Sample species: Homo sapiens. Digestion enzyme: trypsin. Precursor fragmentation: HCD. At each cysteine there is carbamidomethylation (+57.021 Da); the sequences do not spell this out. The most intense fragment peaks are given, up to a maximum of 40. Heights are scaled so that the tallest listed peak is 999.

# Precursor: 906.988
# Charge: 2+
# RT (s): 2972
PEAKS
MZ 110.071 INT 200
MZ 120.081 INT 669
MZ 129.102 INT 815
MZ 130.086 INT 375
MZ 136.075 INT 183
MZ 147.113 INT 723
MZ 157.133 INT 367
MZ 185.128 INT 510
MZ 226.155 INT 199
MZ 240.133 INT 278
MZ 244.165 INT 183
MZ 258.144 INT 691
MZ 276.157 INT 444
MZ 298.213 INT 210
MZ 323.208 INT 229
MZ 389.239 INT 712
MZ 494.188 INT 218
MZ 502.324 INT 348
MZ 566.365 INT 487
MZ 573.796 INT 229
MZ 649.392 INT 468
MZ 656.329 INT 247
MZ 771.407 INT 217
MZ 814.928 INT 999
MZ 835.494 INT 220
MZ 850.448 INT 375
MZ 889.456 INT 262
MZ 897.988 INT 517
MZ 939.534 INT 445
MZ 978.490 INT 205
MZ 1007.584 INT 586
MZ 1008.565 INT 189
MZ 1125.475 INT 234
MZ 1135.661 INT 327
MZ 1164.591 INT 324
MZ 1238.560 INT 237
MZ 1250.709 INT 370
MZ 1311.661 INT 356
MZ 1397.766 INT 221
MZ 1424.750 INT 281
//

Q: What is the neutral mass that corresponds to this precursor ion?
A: 1811.961 Da, calculated as (m/z − 1.00728) × 2.

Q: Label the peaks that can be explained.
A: 147.113 -> y(1)+ +K; 276.157 -> y(2)+ +E; 389.239 -> y(3)+ +L; 502.324 -> y(4)+ +L; 649.392 -> y(5)+ +F; 835.494 -> y(7)+ +SV; 1007.584 -> y(9)+ +TA; 1135.661 -> y(10)+ +K; 1250.709 -> y(11)+ +D; 1397.766 -> y(12)+ +F; 771.407 -> y(14)++ +GS; 814.928 -> y(15)++ +S; 850.448 -> y(16)++ +A; 185.128 -> b(2)+ +LA; 978.490 -> b(10)+; 1164.591 -> b(12)+ +SV; 1311.661 -> b(13)+ +F; 656.329 -> b(13)++; 1424.750 -> b(14)+ +L; 129.102 -> y(1)-H2O+; 130.086 -> y(1)-NH3+; 258.144 -> y(2)-H2O+; 573.796 -> b(12)-H2O++; 157.133 -> a(2)+; 244.165 -> a(3)+; 897.988 -> prec-H2O++; 120.081 -> F immonium

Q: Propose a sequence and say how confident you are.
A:
1. LASGSFDKTASVFLLEK (99%)

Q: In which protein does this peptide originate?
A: THO complex subunit 3 (THOC3, Q96J01), residues 70 to 86.

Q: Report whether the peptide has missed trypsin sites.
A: 1, on the C-terminal side of K8.

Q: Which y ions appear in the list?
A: y1, y2, y3, y4, y5, y7, y9, y10, y11, y12, y14, y15 and y16.